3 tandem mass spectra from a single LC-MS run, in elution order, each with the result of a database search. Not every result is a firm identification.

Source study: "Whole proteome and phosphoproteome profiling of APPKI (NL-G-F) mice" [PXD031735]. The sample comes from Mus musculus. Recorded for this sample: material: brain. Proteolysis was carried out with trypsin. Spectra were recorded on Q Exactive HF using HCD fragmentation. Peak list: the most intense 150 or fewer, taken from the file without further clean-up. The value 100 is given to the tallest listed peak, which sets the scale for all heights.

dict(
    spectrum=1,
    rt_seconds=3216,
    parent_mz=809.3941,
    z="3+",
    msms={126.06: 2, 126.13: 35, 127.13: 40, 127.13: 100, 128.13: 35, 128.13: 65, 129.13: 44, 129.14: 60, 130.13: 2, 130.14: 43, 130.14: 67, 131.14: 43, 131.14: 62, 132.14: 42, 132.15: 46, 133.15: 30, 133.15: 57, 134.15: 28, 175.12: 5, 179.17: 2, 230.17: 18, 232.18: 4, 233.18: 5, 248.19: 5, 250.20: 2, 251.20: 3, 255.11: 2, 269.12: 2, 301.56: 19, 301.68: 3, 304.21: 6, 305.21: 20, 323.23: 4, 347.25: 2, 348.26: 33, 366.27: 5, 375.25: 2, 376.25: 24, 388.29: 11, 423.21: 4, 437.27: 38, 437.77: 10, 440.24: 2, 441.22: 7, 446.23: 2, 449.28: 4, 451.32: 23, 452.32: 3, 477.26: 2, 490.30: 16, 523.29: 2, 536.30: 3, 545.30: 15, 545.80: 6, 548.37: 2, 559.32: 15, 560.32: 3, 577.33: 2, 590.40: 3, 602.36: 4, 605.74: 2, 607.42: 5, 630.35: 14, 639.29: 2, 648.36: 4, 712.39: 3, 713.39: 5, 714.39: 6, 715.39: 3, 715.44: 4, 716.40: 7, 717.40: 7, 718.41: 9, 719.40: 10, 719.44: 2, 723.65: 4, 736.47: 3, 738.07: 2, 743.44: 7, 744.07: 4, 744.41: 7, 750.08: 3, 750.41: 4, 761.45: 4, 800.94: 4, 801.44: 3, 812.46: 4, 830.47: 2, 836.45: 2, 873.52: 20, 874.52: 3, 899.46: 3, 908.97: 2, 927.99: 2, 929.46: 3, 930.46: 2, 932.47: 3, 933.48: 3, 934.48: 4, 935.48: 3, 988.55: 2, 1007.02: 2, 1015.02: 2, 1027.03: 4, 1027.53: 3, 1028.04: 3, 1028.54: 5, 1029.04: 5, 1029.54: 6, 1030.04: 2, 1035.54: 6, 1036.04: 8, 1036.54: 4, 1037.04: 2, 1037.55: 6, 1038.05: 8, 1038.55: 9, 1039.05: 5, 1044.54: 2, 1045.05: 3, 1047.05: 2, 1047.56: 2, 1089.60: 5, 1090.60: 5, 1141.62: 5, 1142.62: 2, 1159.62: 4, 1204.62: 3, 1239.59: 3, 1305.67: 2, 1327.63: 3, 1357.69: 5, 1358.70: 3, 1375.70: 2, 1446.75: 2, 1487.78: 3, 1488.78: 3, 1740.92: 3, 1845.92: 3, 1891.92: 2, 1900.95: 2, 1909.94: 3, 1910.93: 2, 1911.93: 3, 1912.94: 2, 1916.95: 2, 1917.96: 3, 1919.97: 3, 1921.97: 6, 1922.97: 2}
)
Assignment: (tmtpro)-ANS(ph)ALSLT(ph)DTDHERK(tmtpro)
How sure: 60%
Other candidates: (tmtpro)-ANS(ph)ALS(ph)LTDTDHERK(tmtpro) (35%)
Matched peaks for the first candidate: 126.13 reporter ion | 127.13 reporter ion | 127.13 reporter ion | 128.13 reporter ion | 128.13 reporter ion | 129.13 reporter ion | 129.14 reporter ion | 130.13 reporter ion | 130.14 reporter ion | 130.14 reporter ion | 131.14 reporter ion | 131.14 reporter ion | 132.14 reporter ion | 132.15 reporter ion | 133.15 reporter ion | 133.15 reporter ion | 134.15 reporter ion | 304.21 y2^2 | 305.21 intact tag | 348.26 a1 | 376.25 b1 | 423.21 internal HER | 437.27 y4^2 | 437.77 y4^2 iso1 | 451.32 y1 | 452.32 y1 iso1 | 490.30 b2 | 536.30 y6-H2O^2 | 545.30 y6^2 | 545.80 y6^2 iso1 | 559.32 b3-H3PO4 | 560.32 b3-H3PO4 iso1 | 590.40 y2-NH3 | 607.42 y2 | 630.35 b4-H3PO4 | 639.29 b3-H2O | 719.44 y3-NH3 | 736.47 y3 | 743.44 b5-H3PO4 | 800.94 y11-H3PO4^2 | 801.44 y11-H3PO4^2 iso1 | 830.47 b6-H3PO4 | 836.45 y12-H3PO4^2 | 873.52 y4 | 874.52 y4 iso1 | 988.55 y5 | 1089.60 y6 | 1090.60 y6 iso1 | 1204.62 y7 | 1239.59 b9-H3PO4 | 1487.78 y10-H3PO4 | 1488.78 y10-H3PO4 iso1

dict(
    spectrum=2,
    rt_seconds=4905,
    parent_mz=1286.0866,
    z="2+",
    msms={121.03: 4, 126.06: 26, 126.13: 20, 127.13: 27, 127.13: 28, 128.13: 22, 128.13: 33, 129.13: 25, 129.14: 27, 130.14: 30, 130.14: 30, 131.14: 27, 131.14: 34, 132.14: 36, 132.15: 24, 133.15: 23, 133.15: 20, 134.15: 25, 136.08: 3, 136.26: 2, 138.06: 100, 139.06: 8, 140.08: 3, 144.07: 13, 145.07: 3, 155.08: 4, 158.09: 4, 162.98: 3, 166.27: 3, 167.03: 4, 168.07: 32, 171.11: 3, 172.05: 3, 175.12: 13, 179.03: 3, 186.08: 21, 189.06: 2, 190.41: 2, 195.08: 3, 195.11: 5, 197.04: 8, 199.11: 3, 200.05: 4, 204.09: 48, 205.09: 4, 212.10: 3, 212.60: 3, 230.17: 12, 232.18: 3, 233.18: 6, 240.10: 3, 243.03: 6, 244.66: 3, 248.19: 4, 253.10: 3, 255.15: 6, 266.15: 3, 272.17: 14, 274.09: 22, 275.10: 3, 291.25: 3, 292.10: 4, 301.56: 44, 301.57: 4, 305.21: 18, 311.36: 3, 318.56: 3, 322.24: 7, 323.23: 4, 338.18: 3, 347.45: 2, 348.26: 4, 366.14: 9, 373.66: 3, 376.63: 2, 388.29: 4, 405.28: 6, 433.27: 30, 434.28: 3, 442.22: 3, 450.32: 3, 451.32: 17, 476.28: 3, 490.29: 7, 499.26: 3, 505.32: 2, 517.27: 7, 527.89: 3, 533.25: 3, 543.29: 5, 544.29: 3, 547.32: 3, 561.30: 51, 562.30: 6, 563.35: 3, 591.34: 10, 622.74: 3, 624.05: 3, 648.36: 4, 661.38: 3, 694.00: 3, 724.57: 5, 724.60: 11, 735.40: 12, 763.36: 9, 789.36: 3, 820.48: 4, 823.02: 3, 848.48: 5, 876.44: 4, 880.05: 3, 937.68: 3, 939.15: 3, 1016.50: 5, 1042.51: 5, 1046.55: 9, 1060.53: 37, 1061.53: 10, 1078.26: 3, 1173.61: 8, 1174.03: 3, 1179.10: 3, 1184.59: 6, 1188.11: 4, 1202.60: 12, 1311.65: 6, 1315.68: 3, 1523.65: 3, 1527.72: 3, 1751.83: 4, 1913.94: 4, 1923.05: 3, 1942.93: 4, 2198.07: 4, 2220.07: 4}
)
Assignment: (tmtpro)-QGTGSLS(ph)ESS(ph)IPSISDTSTPR
How sure: 55%
Other candidates: (tmtpro)-QGTGSLS(ph)ES(ph)SIPSISDTSTPR (30%); (tmtpro)-QGTGSLSES(ph)S(ph)IPSISDTSTPR (15%)
Matched peaks for the first candidate: 126.13 reporter ion | 127.13 reporter ion | 127.13 reporter ion | 128.13 reporter ion | 128.13 reporter ion | 129.13 reporter ion | 129.14 reporter ion | 130.14 reporter ion | 130.14 reporter ion | 131.14 reporter ion | 131.14 reporter ion | 132.14 reporter ion | 132.15 reporter ion | 133.15 reporter ion | 133.15 reporter ion | 134.15 reporter ion | 158.09 y1-NH3 | 175.12 y1 | 255.15 y2-NH3 | 272.17 y2 | 305.21 intact tag | 405.28 a1 | 433.27 b1 | 434.28 b1 iso1 | 490.29 b2 | 543.29 y5-H2O | 544.29 y5-H2O iso1 | 561.30 y5 | 562.30 y5 iso1 | 563.35 a3 | 591.34 b3 | 648.36 b4 | 735.40 b5 | 763.36 y7 | 820.48 a6 | 848.48 b6 | 876.44 y8 | 1042.51 y10-H2O | 1046.55 b8-H3PO4 | 1060.53 y10 | 1061.53 y10 iso1 | 1173.61 y11

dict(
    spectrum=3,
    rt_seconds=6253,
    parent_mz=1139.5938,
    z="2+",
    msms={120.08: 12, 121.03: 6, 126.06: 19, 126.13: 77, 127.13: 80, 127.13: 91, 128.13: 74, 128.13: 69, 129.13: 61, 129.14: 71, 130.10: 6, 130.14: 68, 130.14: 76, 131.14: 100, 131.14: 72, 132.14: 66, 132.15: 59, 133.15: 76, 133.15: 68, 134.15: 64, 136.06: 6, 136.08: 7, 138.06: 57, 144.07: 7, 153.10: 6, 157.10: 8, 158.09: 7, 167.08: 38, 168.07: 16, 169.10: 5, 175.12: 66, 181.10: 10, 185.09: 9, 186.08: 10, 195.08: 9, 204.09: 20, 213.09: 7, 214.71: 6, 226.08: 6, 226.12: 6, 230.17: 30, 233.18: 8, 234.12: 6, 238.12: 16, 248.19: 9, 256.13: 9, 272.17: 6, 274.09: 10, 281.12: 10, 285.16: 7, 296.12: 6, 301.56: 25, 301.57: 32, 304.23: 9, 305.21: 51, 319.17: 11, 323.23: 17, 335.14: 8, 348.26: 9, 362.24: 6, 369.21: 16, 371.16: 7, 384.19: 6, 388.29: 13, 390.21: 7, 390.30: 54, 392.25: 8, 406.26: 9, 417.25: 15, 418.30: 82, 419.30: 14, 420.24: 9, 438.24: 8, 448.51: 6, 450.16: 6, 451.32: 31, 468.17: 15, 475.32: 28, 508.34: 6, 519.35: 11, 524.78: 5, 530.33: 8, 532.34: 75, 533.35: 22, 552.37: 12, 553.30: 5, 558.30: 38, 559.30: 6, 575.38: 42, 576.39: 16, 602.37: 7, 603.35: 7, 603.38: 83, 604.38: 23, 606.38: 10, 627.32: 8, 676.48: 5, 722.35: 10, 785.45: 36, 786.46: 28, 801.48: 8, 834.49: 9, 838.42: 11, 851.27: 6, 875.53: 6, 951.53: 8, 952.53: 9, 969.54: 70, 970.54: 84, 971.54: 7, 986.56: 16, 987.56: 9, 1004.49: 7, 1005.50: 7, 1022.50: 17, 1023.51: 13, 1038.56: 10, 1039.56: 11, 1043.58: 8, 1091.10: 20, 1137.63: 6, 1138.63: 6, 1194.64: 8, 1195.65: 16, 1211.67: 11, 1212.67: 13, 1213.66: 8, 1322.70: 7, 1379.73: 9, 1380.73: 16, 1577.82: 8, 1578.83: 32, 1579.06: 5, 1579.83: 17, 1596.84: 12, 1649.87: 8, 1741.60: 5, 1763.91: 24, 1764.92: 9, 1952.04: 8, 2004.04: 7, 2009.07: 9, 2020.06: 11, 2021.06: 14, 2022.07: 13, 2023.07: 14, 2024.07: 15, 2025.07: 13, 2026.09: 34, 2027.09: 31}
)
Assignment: (tmtpro)-LGGAPTGQGVS(ph)PSPSAILER
How sure: 95%
Other candidates: none close
Molecular formula: C89[13C]7H162N25[15N]2O34P
Matched intensity: 66%
Cleavages seen: 12 of 19
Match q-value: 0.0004
Matched peaks: 126.13 reporter ion | 127.13 reporter ion | 127.13 reporter ion | 128.13 reporter ion | 128.13 reporter ion | 129.13 reporter ion | 129.14 reporter ion | 130.14 reporter ion | 130.14 reporter ion | 131.14 reporter ion | 131.14 reporter ion | 132.14 reporter ion | 132.15 reporter ion | 133.15 reporter ion | 133.15 reporter ion | 134.15 reporter ion | 158.09 y1-NH3 | 175.12 y1 | 226.12 internal GAP | 238.12 internal PTG-H2O | 256.13 internal PTG | 285.16 internal QGV | 305.21 intact tag | 369.21 internal PSAI | 384.19 internal PTGQ | 390.30 a1 | 417.25 y3 | 418.30 b1 | 419.30 b1 iso1 | 475.32 b2 | 530.33 y4 | 532.34 b3 | 533.35 b3 iso1 | 553.30 internal PSPSAI | 575.38 a4 | 576.39 a4 iso1 | 603.38 b4 | 604.38 b4 iso1 | 785.45 y7 | 786.46 y7 iso1 | 801.48 b6 | 951.53 y9-H2O | 952.53 y9-H2O iso1 | 969.54 y9 | 970.54 y9 iso1 | 971.54 y9 iso2 | 986.56 b8 | 987.56 b8 iso1 | 1038.56 y10-H3PO4 | 1039.56 y10-H3PO4 iso1 | 1043.58 b9 | 1137.63 y11-H3PO4 | 1138.63 y11-H3PO4 iso1 | 1194.64 y12-H3PO4 | 1211.67 b11-H3PO4 | 1212.67 b11-H3PO4 iso1 | 1322.70 y13-H3PO4 | 1379.73 y14-H3PO4 | 1577.82 y16-H3PO4